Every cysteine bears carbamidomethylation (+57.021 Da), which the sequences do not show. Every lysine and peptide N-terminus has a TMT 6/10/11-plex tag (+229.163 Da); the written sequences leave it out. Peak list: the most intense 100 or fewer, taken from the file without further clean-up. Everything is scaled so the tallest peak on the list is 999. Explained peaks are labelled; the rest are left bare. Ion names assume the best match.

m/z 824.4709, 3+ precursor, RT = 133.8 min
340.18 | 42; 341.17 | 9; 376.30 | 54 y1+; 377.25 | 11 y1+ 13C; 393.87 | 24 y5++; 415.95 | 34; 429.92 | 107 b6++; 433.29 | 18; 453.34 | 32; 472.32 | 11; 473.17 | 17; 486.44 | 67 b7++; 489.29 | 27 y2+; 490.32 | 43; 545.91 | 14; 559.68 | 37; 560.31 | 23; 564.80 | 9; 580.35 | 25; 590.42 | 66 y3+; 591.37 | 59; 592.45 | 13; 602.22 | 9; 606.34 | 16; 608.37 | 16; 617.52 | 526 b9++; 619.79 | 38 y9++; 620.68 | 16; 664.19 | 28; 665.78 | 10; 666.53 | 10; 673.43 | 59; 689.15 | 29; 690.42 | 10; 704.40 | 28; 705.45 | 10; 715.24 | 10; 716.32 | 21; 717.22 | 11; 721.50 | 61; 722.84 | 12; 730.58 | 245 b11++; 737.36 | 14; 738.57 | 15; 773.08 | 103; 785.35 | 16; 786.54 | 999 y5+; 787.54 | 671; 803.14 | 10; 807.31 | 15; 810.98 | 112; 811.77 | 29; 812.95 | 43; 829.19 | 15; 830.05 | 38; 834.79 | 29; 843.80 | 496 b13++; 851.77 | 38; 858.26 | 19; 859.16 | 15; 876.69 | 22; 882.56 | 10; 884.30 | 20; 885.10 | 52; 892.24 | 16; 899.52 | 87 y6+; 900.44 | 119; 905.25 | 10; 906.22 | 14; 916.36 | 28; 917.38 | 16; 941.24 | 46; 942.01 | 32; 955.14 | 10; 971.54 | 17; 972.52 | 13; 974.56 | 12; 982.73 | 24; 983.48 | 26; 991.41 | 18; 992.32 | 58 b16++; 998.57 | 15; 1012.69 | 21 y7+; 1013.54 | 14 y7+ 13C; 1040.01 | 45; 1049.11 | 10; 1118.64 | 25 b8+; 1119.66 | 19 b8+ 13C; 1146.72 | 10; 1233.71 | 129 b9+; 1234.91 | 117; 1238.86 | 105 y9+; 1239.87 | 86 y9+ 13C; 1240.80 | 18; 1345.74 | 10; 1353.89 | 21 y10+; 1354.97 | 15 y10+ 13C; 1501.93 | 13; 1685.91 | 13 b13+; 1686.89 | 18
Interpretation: AAYEGHLFDPELLPVTIK [99%]
Elemental formula: C111[13C]8H185N23[15N]2O31 | Monoisotopic mass: 2470.3877 Da | Explained intensity: 55% | Species: Paratrimastix pyriformis | Neutral mass: 2470.391 Da

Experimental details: Sample origin: Paratrimastix pyriformis. Recorded for this sample: material: cells; tmt channels: differential centrifugation subcellular fractions (LOPIT). Enzyme: trypsin. Peptides were fragmented with CID and the spectra were recorded on Orbitrap Fusion. Fragment masses are of low resolution, good to about 0.5 m/z.